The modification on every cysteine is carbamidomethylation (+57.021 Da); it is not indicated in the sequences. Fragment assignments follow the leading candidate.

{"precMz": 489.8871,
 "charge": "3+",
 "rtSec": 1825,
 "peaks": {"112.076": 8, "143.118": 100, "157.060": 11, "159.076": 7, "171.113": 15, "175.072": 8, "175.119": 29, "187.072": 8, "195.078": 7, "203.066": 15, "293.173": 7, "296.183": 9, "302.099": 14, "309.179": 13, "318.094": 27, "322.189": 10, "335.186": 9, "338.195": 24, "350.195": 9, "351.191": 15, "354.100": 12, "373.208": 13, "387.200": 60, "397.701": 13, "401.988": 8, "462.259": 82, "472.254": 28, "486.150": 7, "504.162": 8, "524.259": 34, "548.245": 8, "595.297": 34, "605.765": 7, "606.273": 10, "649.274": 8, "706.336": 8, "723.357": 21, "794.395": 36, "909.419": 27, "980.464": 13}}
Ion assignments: 143.118 [a2+], 159.076 [internal DA-CO], 171.113 [b2+], 175.072 [internal SD-CO], 175.119 [y1+], 187.072 [internal DA], 203.066 [internal SD], 302.099 [internal DDA], 318.094 [internal SDD], 387.200 [y3+], 397.701 [y7++], 524.259 [y4+], 548.245 [y10++], 595.297 [y5+], 605.765 [y11++], 649.274 [y12++], 706.336 [y6-NH3+], 723.357 [y6+], 794.395 [y7+], 909.419 [y8+], 980.464 [y9+]
Peptide: GISDDADAQAHPDR [99%]
Mods: none; Calculated monoisotopic mass: 1466.6386 Da; Backbone bonds with an ion: 11 of 13; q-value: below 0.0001; Source protein: Putative amidase AmiB2 (amiB2, P9WQ97); Residues: 312-325; Observed mass: 1466.639 Da

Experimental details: The sample was taken from Mycobacterium tuberculosis H37Rv. Digest: trypsin. Spectra from Orbitrap Eclipse.